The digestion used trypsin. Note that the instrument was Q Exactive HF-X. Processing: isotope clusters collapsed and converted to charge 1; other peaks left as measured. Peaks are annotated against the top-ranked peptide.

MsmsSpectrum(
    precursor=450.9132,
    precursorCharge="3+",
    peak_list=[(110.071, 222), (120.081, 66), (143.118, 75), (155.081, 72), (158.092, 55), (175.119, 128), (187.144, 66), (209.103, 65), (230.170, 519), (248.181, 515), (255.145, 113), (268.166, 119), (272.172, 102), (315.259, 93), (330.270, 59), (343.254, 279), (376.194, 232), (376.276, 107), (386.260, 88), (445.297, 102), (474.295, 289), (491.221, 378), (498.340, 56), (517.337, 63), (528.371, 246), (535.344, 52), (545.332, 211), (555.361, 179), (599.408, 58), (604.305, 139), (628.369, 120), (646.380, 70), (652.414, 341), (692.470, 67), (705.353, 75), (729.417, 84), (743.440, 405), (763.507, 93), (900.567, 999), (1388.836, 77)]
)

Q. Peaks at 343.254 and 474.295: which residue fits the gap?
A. Subtraction gives 131.041, which matches the residue mass of methionine (M) (131.040).

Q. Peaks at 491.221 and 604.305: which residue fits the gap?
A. With a residue mass of 113.084, leucine or isoleucine (L/I) matches the gap of 113.084.

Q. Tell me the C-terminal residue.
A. Arginine [R].

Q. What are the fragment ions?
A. 175.12 -> y1, 376.19 -> y3, 491.22 -> y4, 604.31 -> y5, 705.35 -> y6, 343.25 -> b1, 474.30 -> b2, 545.33 -> b3, 646.38 -> b4, 158.09 -> y1-NH3, 628.37 -> b4-H2O, 729.42 -> b5-H2O, 315.26 -> a1, 517.34 -> a3, 230.17 -> cleaved tag

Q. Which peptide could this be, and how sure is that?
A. [+229.1629]-IMATTIDNSR (near certain)

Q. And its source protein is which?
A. Keratin, type I cytoskeletal 15 (KRT15, P19012), residues 167 to 176.

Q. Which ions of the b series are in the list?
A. b1, b2, b3 and b4.

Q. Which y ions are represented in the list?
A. y1, y3, y4, y5 and y6.

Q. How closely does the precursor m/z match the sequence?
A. The calculated m/z equals 450.9131; accordingly, the error equals +0.1 ppm.